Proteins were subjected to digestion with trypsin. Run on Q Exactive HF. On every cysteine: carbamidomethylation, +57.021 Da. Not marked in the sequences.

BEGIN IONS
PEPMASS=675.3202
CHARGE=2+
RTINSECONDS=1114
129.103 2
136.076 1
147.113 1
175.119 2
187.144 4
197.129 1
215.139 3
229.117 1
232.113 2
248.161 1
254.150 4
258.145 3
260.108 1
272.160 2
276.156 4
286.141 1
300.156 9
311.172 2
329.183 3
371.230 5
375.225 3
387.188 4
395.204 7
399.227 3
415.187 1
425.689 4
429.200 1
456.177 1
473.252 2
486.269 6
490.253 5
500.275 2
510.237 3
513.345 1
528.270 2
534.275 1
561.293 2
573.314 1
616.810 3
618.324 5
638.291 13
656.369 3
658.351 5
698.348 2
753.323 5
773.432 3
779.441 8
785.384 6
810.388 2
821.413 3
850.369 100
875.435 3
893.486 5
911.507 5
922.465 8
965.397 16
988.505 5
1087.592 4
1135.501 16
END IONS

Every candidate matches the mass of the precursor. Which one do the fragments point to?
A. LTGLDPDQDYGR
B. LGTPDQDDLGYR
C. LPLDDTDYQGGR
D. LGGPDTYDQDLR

Answer: A
b and y ions that find a matching peak: 12 for A, 3 for B, 1 for C and 1 for D.

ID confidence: near certain
Ions assigned:
- y1, 175.119
- y3, 395.204
- y4, 510.237
- y5, 638.291
- y6, 753.323
- y7, 850.369
- y7++, 425.689
- y8, 965.397
- y10, 1135.501
- b2, 215.139
- b3, 272.160
- b5, 500.275
- b2-H2O, 197.129
- b3-H2O, 254.150
- a2, 187.144
- LD internal, 229.117
- GLD internal, 286.141
- TGLD internal, 387.188
- imm Y, 136.076